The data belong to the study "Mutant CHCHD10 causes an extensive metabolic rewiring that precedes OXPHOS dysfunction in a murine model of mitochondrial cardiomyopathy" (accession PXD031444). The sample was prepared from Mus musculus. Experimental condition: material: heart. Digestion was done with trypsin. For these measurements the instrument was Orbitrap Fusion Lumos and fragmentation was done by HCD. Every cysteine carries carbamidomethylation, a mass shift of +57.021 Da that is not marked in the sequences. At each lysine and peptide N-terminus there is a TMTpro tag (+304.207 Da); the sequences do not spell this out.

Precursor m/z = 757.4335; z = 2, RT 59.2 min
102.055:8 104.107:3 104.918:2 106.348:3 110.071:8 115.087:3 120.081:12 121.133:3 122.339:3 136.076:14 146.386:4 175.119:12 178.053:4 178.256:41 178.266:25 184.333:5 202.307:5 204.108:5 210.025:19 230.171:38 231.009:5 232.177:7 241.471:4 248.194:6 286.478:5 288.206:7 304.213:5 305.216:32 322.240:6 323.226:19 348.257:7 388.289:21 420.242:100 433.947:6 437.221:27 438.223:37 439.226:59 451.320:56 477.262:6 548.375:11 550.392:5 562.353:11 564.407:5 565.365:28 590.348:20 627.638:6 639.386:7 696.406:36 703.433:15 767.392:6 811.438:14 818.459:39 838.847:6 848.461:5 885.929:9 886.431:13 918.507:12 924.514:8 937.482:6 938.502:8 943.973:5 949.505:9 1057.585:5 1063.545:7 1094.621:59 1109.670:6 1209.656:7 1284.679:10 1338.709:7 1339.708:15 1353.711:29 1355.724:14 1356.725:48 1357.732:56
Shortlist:
  N[+0.9840]GLLDMNK (0.99)
Modifications: deamidation on N1
Precursor mass error: +3.8 ppm
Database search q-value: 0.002
Taxon: Mus musculus
Order not shown by the fragments: none
Explained peaks:
mz,ion
420.242,b1
1094.621,y7
451.320,y1
818.459,b5
696.406,y3
305.216,intact tag
565.365,y2
590.348,b3
703.433,b4
811.438,y4
562.353,a3
949.505,b6
924.514,y5
1063.545,b7
477.262,b2